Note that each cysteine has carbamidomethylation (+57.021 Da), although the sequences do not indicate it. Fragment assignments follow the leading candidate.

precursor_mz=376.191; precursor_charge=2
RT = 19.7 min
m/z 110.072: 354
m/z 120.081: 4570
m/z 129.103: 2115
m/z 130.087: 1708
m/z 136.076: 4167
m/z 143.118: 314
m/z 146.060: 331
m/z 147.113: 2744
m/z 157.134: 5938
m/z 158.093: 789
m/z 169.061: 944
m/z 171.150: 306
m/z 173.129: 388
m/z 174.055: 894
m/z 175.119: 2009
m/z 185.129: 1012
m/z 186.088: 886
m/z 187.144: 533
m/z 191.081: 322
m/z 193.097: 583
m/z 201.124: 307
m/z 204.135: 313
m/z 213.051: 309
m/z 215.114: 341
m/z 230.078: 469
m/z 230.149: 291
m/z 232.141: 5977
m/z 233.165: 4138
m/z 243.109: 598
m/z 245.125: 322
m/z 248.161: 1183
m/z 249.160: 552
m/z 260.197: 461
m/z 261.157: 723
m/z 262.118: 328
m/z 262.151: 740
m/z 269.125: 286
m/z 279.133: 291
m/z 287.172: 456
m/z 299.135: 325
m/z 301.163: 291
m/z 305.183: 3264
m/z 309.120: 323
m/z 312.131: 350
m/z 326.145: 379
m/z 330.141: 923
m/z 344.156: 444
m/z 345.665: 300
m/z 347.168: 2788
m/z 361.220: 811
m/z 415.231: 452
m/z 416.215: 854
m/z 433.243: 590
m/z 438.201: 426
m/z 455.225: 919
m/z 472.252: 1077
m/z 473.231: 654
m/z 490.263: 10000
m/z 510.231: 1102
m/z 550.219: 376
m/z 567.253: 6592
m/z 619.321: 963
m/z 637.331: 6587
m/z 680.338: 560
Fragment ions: {"immonium Y": 136.076, "a2": 157.134, "y1-NH3": 158.093, "y1": 175.119, "b2": 185.129, "y2-NH3": 215.114, "y2": 232.141, "y3-NH3": 330.141, "y3": 347.168, "y4": 510.231, "y5": 567.253, "y6": 680.338}
ID: ALGYN[+0.9840]GR
Confidence: 99%
Runners-up: none in contention
Modifications: deamidation on N5
Chemical formula: C32H50N10O11
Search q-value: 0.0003
Precursor neutral mass: 750.367 Da

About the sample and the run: Organism: Moorella thermoacetica ATCC 39073. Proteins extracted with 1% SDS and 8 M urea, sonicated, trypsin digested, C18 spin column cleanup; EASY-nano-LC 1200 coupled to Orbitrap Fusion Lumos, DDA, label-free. Experimental condition: strain: ATCC 39073. Digestion of the proteins employed trypsin. For these measurements the instrument was Orbitrap Fusion Lumos and fragmentation was done by HCD.